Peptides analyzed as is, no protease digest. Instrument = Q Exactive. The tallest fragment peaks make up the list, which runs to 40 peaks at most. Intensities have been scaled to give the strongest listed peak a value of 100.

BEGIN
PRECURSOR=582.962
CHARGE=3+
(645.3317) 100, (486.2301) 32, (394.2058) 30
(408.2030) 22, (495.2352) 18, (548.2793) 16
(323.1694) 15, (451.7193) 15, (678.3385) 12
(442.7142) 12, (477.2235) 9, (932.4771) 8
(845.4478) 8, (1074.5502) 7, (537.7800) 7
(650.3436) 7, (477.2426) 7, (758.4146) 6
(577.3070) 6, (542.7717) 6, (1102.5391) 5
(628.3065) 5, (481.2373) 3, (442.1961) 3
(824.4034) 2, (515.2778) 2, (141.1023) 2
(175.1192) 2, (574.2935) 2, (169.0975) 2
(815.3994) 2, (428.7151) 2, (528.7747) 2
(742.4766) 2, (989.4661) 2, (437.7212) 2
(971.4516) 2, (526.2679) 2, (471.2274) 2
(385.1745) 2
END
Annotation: 477.2426 [y5] | 548.2793 [y6 +A] | 645.3317 [y7 +P] | 323.1694 [y7(2+)] | 758.4146 [y8 +L] | 845.4478 [y9 +S] | 932.4771 [y10 +S] | 824.4034 [y15(2+)] | 515.2778 [b4] | 678.3385 [b5 +Y] | 815.3994 [b6 +H] | 408.2030 [b6(2+)] | 451.7193 [b7(2+) +S] | 989.4661 [b8 +S] | 495.2352 [b8(2+)] | 1102.5391 [b9 +L] | 628.3065 [y7-17] | 526.2679 [y11-18(2+)] | 442.7142 [b7-18(2+)] | 971.4516 [b8-18] | 486.2301 [b8-18(2+)] | 542.7717 [b9-18(2+)] | 650.3436 [a5] | 1074.5502 [a9] | 141.1023 [internal PA-28] | 169.0975 [internal PA]
Peptide call: VC[+57.0215]RVYHSSLPASGRSA, high, 99%
Modifications: carbamidomethylation on C2; Elemental formula: C73H119N25O23S; Calculated mass: 1745.8631 Da; Share of listed intensity explained: 81%; Bond coverage: 9 of 15; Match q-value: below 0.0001; Species: Mus musculus; Residues the ladder does not order: C2-V4, S12-A16